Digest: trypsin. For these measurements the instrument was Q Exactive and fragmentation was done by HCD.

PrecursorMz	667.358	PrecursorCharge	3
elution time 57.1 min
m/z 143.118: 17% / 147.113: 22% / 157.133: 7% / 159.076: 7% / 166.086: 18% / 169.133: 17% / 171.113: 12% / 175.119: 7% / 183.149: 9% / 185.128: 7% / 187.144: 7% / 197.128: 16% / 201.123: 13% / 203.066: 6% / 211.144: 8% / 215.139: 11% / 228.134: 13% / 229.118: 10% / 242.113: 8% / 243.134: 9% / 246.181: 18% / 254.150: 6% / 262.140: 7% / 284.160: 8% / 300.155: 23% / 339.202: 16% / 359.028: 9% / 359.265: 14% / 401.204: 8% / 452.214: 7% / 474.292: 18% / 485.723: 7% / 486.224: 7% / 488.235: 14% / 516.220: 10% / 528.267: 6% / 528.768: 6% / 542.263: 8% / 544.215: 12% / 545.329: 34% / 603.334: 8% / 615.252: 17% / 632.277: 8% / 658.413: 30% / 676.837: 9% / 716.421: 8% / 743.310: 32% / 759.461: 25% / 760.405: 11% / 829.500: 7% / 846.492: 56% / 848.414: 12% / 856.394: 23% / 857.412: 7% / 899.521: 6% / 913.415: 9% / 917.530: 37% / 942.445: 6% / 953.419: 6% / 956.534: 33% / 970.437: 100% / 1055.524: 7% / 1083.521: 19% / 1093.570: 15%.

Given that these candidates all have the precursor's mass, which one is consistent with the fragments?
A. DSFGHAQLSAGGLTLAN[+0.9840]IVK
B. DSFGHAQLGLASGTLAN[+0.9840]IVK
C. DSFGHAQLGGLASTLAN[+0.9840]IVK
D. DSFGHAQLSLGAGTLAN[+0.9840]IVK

C, i.e. DSFGHAQLGGLASTLAN[+0.9840]IVK.

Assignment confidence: 99%
What each peak is: y1 = 147.113, y2 = 246.181, y3 = 359.265, y4 = 474.292, y5 = 545.329, y6 = 658.413, y7 = 759.461, y8 = 846.492, y9 = 917.530, b2 = 203.066, b5 = 544.215, b6 = 615.252, b7 = 743.310, b8 = 856.394, b9 = 913.415, b10 = 970.437, b10++ = 485.723, b11 = 1083.521, b11++ = 542.263, y9-H2O = 899.521, b10-NH3 = 953.419, a5 = 516.220, a10 = 942.445, a11 = 1055.524, internal LG-CO = 143.118, internal LA-CO = 157.133, internal AS = 159.076, internal LG = 171.113, internal LA = 185.128, internal TL-CO = 187.144, internal TL-H2O = 197.128, internal N[+0.9840]I-CO = 201.123, internal TL = 215.139, internal LGG = 228.134, internal N[+0.9840]I = 229.118, internal LAN[+0.9840] = 300.155, internal TLAN[+0.9840] = 401.204, b10++ isotope = 486.224